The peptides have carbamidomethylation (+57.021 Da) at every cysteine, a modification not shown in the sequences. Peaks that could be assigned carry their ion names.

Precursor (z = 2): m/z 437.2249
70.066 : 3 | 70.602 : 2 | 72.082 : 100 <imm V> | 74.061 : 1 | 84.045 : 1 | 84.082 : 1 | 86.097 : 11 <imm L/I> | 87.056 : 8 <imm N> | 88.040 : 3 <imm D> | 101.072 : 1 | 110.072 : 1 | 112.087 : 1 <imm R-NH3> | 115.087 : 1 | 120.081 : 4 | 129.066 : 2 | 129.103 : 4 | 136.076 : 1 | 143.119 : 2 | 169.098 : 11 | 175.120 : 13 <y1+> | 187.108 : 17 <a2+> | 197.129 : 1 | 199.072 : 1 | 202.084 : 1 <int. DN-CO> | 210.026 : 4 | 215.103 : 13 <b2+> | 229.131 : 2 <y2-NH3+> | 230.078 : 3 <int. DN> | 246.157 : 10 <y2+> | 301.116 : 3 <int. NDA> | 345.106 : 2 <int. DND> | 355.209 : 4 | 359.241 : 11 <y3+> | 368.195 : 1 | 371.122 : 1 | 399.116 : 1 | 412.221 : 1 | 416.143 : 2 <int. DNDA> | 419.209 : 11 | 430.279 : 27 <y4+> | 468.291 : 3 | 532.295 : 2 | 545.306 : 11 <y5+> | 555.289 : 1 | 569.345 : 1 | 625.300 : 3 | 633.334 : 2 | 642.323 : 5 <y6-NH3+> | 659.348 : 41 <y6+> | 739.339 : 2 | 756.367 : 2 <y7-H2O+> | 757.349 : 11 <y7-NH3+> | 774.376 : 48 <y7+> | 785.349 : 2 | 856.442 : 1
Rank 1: VDNDAIAR, probability 99%
PTMs: none
Elemental formula: C35H60N12O14
Theoretical neutral mass: 872.4352 Da
Error: +0.1 ppm
Matched intensity: 82%
Cleavages seen: 7 of 7
Protein match: Asparagine--tRNA ligase (asnS, A0A7H8UJM9)
Organism: Enterobacter cloacae
Neutral mass: 872.435 Da
Order taken from the database: none

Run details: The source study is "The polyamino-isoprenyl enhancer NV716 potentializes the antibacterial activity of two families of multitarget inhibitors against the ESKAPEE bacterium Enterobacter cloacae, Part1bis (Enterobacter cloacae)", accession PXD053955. The sample originates from Enterobacter cloacae. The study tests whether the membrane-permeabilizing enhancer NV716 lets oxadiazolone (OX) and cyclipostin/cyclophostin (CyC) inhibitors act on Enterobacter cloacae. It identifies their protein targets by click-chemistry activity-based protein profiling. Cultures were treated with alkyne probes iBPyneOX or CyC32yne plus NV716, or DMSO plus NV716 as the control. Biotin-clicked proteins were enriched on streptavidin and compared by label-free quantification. The sample: strain: ATCC 23355; material: cell lysate; extract: streptavidin enrichment of click-labelled proteins. Proteolysis: trypsin. The measurements were made on Q Exactive Plus. Charge deconvolution was applied to those fragments whose charge was readable.